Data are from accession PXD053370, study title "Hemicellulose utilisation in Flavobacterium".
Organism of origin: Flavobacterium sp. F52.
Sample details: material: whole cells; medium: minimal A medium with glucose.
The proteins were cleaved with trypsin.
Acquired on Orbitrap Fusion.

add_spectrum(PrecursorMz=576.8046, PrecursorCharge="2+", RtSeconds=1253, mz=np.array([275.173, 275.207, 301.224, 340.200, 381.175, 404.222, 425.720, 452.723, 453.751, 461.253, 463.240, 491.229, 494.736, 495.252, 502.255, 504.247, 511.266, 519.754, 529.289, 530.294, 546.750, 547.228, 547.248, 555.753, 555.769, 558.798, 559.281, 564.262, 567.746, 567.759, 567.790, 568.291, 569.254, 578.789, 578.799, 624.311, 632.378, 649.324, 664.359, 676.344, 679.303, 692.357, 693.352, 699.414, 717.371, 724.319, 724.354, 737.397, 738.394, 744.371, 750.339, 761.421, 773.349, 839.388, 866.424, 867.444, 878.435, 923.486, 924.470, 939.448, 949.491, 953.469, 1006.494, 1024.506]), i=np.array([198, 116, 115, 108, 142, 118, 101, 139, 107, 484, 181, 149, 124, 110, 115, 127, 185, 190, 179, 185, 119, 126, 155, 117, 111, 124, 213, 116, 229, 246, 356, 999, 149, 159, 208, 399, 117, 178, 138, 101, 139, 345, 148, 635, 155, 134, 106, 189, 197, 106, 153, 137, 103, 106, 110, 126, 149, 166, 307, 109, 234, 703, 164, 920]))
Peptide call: KASELYWAGK, 99%
Modifications: none; Theoretical neutral mass: 1151.5975 Da; Backbone bonds with an ion: 7 of 9; Measured neutral mass: 1151.595 Da
Matched peaks:
275.173  y3
461.253  y4
624.311  y5
737.397  y6
953.469  y8
1024.506  y9
529.289  b5
692.357  b6
878.435  b7
1006.494  b9
504.247  y9-17(2+)
664.359  a6
567.790  precursor-18(2+)
568.291  precursor-17(2+)